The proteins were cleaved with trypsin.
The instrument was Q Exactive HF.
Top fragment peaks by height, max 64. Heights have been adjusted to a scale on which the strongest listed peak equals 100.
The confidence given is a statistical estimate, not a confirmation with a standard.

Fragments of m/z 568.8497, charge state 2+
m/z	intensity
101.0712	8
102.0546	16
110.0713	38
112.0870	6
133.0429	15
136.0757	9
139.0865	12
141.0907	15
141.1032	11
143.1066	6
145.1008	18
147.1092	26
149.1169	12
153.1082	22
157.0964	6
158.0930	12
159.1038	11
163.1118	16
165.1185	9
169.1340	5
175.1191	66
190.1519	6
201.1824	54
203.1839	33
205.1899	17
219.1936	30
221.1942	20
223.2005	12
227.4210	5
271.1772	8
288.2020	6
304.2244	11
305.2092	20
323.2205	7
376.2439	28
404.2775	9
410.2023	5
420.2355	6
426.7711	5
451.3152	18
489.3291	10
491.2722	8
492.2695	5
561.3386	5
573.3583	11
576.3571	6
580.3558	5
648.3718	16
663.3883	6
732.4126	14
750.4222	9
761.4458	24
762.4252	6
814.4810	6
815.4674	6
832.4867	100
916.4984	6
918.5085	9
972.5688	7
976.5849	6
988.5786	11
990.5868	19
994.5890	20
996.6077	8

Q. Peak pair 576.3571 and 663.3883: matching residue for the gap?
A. The separation is 87.0312, consistent with serine (S) at residue mass 87.0320.

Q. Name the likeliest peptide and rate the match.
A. [iTRAQ8plex]-ALSSSVIR
Match probability: 99%

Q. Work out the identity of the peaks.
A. 112.0870 R-NH3 immonium, 158.0930 y1-NH3, 175.1191 y1, 271.1772 y2-NH3, 288.2020 y2, 305.2092 tag ion, 376.2439 b1, 489.3291 b2, 561.3386 y5, 576.3571 b3, 648.3718 y6, 663.3883 b4, 732.4126 b5-H2O, 750.4222 b5, 761.4458 y7

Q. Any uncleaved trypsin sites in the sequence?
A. It has none.